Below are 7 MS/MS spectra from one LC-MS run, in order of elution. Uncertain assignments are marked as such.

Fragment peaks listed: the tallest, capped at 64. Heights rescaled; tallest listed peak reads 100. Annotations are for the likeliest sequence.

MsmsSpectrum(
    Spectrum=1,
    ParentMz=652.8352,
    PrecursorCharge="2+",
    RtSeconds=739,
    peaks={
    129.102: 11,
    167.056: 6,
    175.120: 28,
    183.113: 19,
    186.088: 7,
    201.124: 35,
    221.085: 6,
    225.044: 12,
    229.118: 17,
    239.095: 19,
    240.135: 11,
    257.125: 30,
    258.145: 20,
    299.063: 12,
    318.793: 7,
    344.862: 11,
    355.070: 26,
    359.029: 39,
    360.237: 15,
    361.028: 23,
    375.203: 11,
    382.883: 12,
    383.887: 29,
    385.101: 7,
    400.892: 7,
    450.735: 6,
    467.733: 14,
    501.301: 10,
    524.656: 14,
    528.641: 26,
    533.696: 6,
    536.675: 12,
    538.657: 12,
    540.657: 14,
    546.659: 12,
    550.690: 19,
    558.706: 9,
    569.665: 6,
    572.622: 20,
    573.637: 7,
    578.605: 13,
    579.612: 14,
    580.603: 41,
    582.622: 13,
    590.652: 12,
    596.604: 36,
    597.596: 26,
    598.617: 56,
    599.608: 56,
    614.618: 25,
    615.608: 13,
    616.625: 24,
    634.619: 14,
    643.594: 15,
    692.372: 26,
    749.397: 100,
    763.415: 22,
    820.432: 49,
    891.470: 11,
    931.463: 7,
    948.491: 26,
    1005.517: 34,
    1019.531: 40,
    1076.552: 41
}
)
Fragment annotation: y1 +R = 175.120, y2 +K[+57.0215] = 360.237, y5 +PYE = 749.397, y5++ = 375.203, y6 +A = 820.432, y7 +Q = 948.491, y8 +G = 1005.517, y9 +A = 1076.552, b2 +EV = 229.118, y7-NH3 = 931.463, a2 = 201.124, internal AGQ = 257.125
Possible peptides: {"EVAGQAPYEK[+57.0215]R": 0.70}

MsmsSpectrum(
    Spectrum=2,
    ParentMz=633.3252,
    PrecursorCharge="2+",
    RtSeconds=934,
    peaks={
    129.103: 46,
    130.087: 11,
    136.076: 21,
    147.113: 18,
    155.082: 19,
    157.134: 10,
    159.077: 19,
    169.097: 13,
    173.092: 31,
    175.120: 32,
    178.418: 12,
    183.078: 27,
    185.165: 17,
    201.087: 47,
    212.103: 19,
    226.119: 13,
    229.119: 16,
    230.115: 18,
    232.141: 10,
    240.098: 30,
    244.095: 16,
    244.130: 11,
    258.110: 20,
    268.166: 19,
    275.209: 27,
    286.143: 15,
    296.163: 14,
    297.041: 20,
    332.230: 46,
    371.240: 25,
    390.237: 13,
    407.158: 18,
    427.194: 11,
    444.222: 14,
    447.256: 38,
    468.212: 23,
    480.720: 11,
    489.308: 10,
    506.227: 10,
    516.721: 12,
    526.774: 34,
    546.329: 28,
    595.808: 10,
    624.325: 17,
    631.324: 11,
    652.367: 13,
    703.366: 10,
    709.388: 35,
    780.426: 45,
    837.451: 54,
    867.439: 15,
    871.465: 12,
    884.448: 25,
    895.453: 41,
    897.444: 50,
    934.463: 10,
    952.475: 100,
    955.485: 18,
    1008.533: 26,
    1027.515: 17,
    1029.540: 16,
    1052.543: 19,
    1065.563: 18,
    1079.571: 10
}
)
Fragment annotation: y1 +K = 147.113, y2 +K[+57.0215] = 332.230, y3 +D = 447.256, y4 +V = 546.329, y5 +Y = 709.388, y6 +A = 780.426, y7 +G = 837.451, y8 +D = 952.475, y9 +I = 1065.563, b2 +EA = 201.087, y1-H2O = 129.103, y1-NH3 = 130.087, y8-H2O = 934.463, b2-H2O = 183.078, b3-H2O = 296.163, b5-H2O = 468.212, a2 = 173.092, parent-H2O++ = 624.325, internal ID = 229.119, internal DGA = 244.095, internal IDG = 286.143, internal DGAY = 407.158, imm Y = 136.076
Possible peptides: {"EAIDGAYVDK[+57.0215]K": 0.40, "EAIDGAYVD[+57.0215]KK": 0.25, "EAID[+57.0215]GAYVDKK": 0.05}
Same sequence; the site is what is uncertain.

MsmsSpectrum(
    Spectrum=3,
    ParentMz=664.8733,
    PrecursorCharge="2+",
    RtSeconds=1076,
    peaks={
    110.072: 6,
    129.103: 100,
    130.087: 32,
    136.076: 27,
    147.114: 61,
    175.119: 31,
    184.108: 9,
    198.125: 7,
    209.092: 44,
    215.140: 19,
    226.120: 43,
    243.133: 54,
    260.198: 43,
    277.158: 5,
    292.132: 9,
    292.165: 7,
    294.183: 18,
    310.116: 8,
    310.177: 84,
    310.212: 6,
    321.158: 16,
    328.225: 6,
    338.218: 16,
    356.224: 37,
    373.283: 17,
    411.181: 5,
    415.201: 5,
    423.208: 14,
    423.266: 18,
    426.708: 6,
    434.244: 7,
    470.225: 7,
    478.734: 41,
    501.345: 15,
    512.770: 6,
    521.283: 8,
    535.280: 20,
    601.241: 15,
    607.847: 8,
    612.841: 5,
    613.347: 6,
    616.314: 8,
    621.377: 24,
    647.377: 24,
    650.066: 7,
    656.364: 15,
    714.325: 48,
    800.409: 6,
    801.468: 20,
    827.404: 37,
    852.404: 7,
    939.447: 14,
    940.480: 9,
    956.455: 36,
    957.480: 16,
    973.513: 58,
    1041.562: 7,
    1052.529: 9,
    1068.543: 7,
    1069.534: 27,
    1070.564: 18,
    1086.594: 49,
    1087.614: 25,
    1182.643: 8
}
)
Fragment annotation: y1 +K = 147.114, y2 +L = 260.198, y3 +I = 373.283, y4 +Q = 501.345, y6 +HY = 801.468, y7 +D[+57.0215] = 973.513, y8 +L = 1086.594, y9++ +K = 607.847, b3 +NKL = 356.224, b7 = 956.455, b7++ = 478.734, b8 +I = 1069.534, b8++ = 535.280, b9 +L = 1182.643, y1-H2O = 129.103, y1-NH3 = 130.087, y5-NH3 = 647.377, b2-NH3 = 226.120, b3-H2O = 338.218, b7-NH3 = 939.447, b7-NH3++ = 470.225, b8-NH3 = 1052.529, parent-NH3++ = 656.364, internal YQ = 292.132, internal D[+57.0215]H = 310.116, internal D[+57.0215]HYQ = 601.241, imm H = 110.072, imm Y = 136.076
Possible peptides: {"NKLD[+57.0215]HYQILK": 0.70}

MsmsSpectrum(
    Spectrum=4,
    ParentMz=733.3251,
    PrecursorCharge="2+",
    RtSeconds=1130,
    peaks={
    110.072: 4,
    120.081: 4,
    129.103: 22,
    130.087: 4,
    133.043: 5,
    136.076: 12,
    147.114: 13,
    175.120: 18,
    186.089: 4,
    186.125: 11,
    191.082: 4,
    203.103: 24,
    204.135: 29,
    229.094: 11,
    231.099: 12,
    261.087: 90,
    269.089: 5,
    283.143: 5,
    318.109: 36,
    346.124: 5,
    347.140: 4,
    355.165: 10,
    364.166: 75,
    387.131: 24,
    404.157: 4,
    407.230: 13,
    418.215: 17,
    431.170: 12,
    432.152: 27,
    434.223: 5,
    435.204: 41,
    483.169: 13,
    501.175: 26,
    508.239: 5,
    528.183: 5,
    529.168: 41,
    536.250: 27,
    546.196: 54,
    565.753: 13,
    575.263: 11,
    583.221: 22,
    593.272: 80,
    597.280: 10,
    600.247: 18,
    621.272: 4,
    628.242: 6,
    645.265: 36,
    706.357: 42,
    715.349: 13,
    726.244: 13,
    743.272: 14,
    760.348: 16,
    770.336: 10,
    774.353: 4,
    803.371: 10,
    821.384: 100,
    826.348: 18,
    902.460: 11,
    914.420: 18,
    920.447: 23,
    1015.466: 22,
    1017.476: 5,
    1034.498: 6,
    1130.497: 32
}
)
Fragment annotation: y1 +K = 147.114, y2 +G = 204.135, y3 +C[+57.0215] = 364.166, y4 +A = 435.204, y5 +T = 536.250, y6 +G = 593.272, y7 +L = 706.357, y8 +D = 821.384, y9 +V = 920.447, y10 +N = 1034.498, b2 +YN[-17.0265] = 261.087, b3 +G = 318.109, b4 +N = 432.152, b5 +N = 546.196, b6 +V = 645.265, y1-H2O = 129.103, y1-NH3 = 130.087, y2-H2O = 186.125, y3-NH3 = 347.140, y6-H2O = 575.263, y8-H2O = 803.371, y10-NH3 = 1017.476, b5-H2O = 528.183, b5-NH3 = 529.168, b6-NH3 = 628.242, b7-NH3 = 743.272, a4 = 404.157, internal NN = 229.094, internal N[-17.0265]GN = 269.089, imm C(cam) = 133.043, imm Y = 136.076
Possible peptides: {"YN[-17.0265]GNNVDLGTAC[+57.0215]GK": 0.70}

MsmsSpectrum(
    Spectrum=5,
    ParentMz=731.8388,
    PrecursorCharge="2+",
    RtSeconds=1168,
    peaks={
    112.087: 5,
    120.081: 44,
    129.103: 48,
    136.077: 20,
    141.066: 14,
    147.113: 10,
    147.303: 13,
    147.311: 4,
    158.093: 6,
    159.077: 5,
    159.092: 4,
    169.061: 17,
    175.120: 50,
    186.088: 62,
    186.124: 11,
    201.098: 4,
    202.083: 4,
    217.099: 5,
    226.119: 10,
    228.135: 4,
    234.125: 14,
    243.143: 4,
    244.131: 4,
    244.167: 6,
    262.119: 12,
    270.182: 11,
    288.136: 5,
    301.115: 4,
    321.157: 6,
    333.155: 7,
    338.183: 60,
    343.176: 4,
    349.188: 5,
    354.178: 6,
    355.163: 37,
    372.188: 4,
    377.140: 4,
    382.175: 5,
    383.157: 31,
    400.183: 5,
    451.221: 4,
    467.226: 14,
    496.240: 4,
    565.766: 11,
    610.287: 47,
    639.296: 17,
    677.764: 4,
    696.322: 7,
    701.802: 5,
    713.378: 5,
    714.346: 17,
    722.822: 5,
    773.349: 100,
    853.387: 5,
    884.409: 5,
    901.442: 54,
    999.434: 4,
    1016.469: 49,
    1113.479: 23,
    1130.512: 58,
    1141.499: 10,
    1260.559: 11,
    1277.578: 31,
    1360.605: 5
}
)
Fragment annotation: y1 +R = 175.120, y2 +Y = 338.183, y3 +E = 467.226, y4 +E[+14.0157] = 610.287, y5 +Y = 773.349, y6 +K = 901.442, y6++ = 451.221, y7 +D = 1016.469, y8 +N = 1130.512, y8++ = 565.766, y9 +F = 1277.578, y9++ = 639.296, y10++ +N = 696.322, b2 +AN = 186.088, b3 +F = 333.155, b7 = 853.387, y2-NH3 = 321.157, y6-NH3 = 884.409, y7-NH3 = 999.434, y8-NH3 = 1113.479, y9-NH3 = 1260.559, b2-NH3 = 169.061, a2 = 158.093, parent-H2O++ = 722.822, internal NF-CO = 234.125, internal DK = 244.131, internal NF = 262.119, imm R-NH3 = 112.087, imm F = 120.081, imm Y = 136.077
Possible peptides: {"ANFNDKYE[+14.0157]EYR": 0.90}
Residues the ladder does not order: none

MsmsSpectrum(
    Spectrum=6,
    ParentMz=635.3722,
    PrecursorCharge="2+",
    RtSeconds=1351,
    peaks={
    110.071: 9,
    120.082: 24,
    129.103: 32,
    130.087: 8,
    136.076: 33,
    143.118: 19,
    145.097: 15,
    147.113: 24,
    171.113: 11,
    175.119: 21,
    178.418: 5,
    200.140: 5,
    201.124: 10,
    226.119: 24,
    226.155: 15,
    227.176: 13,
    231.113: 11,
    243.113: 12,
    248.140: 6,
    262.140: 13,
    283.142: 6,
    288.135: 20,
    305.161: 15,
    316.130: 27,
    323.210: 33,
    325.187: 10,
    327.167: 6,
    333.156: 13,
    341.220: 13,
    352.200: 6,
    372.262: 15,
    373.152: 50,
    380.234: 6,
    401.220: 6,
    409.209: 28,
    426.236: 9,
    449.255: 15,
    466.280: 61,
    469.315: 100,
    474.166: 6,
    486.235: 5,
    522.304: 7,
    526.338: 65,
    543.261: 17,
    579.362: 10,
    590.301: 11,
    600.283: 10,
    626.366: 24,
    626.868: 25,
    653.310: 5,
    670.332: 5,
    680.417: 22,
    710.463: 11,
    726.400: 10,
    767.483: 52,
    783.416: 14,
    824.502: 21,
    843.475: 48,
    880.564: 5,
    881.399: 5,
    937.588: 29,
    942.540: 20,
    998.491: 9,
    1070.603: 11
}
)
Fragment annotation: no ion series assigned
Possible peptides: no confident match

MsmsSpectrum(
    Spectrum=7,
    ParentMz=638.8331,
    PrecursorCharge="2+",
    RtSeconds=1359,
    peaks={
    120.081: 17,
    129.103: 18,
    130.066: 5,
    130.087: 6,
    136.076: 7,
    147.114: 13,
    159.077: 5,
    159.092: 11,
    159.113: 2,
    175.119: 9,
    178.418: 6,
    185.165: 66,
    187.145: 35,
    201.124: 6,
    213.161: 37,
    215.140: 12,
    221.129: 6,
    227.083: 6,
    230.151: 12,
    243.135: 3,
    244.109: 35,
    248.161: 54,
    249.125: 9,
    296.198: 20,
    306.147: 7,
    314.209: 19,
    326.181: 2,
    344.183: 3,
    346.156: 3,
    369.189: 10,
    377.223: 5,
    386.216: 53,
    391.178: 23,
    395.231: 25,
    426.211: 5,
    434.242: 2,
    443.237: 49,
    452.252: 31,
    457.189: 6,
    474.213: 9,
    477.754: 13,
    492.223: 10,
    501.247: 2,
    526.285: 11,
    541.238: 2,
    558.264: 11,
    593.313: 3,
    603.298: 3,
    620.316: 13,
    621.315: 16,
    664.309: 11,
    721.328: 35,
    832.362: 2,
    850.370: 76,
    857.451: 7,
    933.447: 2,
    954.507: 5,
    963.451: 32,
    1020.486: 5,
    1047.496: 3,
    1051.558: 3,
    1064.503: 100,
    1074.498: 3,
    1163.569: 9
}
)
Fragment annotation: y1 +R = 175.119, y3 +PN = 386.216, y4 +D[+57.0215] = 558.264, y5 +Y = 721.328, y6 +E = 850.370, y7 +I = 963.451, y8 +T = 1064.503, y9 +V = 1163.569, b2 +IV = 213.161, b3 +T = 314.209, y3-NH3 = 369.189, y4-NH3 = 541.238, y6-H2O = 832.362, b3-H2O = 296.198, a2 = 185.165, internal TI-CO = 187.145, internal VT = 201.124, internal TI = 215.140, internal IE = 243.135, internal TIE = 344.183, imm Y = 136.076
Possible peptides: {"IVTIEYD[+57.0215]PNR": 0.70}

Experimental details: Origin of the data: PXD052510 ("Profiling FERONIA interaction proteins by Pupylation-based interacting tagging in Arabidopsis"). Taxonomy: Arabidopsis thaliana. Sample conditions: strain: Col-0; extract: anti-FLAG immunoprecipitation of pupylated proteins. Proteins were proteolysed with trypsin. MS instrument: Orbitrap Fusion Lumos | fragmentation: HCD.